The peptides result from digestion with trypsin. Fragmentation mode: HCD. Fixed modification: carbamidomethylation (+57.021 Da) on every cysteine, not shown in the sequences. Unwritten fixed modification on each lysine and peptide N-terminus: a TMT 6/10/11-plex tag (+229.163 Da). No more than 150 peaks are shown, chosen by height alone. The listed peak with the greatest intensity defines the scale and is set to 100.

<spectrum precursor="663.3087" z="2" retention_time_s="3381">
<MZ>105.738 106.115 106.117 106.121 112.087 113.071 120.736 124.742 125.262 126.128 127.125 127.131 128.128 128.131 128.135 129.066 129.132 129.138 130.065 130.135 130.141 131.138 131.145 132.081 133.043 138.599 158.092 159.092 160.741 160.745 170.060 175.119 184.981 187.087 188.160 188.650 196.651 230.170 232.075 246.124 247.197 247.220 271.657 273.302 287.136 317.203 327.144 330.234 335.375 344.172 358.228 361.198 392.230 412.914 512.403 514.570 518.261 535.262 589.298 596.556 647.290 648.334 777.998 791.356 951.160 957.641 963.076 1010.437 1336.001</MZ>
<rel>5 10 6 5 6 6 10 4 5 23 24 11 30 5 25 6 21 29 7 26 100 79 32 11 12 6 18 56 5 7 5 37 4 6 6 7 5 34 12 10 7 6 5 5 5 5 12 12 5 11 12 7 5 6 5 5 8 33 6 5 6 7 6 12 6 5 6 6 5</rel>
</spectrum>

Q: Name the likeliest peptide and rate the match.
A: QCASDSSWR [firm]

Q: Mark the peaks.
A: 175.119 -> y(1); 361.198 -> y(2); 535.262 -> y(4); 358.228 -> b(1); 518.261 -> b(2); 589.298 -> b(3); 791.356 -> b(5); 158.092 -> y(1)-NH3; 344.172 -> y(2)-NH3; 330.234 -> a(1); 232.075 -> CA internal; 112.087 -> immonium R-NH3; 133.043 -> immonium C(cam); 159.092 -> immonium W; 230.170 -> whole tag; 126.128 -> tag reporter; 127.125 -> tag reporter; 127.131 -> tag reporter; 128.128 -> tag reporter; 128.131 -> tag reporter; 128.135 -> tag reporter; 129.132 -> tag reporter; 129.138 -> tag reporter; 130.135 -> tag reporter; 130.141 -> tag reporter; 131.138 -> tag reporter; 131.145 -> tag reporter

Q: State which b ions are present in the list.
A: b1, b2, b3 and b5.

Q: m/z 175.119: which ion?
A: m/z: 175.119 | Ion: y(1) | Description: the last residue (R), charge 1+

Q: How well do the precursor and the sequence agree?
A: The theoretical m/z is 663.3089, which gives an error of -0.3 ppm.

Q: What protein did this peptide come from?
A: Serine/threonine-protein phosphatase PP2A 65 kDa regulatory subunit (Pp2A-29B, P36179), residues 252 to 260.